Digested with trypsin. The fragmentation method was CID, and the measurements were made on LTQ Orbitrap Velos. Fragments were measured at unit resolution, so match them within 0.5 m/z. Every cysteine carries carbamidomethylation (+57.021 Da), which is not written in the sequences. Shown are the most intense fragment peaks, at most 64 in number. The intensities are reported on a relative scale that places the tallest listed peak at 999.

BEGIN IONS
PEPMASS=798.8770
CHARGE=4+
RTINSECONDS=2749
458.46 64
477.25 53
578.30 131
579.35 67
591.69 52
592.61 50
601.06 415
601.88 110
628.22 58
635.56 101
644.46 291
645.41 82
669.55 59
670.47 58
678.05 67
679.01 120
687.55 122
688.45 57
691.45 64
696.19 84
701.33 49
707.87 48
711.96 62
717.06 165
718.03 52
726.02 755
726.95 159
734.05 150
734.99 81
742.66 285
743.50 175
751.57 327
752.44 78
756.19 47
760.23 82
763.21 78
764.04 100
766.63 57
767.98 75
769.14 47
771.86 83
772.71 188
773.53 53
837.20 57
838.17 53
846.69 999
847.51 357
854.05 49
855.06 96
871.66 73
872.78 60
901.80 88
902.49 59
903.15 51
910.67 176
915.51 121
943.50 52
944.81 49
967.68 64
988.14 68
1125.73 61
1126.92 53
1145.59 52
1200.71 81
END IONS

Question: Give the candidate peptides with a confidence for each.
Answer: SKLENENQSDNNQIQYSPSTHSLTTNSR
Reliability: 99%

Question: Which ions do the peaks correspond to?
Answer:
| m/z | ion |
|---|---|
| 846.69 | y15++ |
| 726.02 | y13++ |
| 601.06 | y11++ |
| 751.57 | b13++ |
| 644.46 | y12++ |
| 910.67 | y16++ |
| 578.30 | y5 |
| 687.55 | b12++ |
| 915.51 | y8 |
| 1200.71 | y11 |
| 691.45 | y6 |
| 967.68 | y17++ |
| 1125.73 | y20++ |
| 477.25 | y4 |
| 1145.59 | b10 |
| 943.50 | b8 |
| 701.33 | b6 |

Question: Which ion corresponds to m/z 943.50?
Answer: The ion at m/z 943.50 is b8, corresponding to the first 8 residues (SKLENENQ), charge 1+.

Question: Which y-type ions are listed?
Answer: y4, y5, y6, y8, y11, y12, y13, y15, y16, y17 and y20.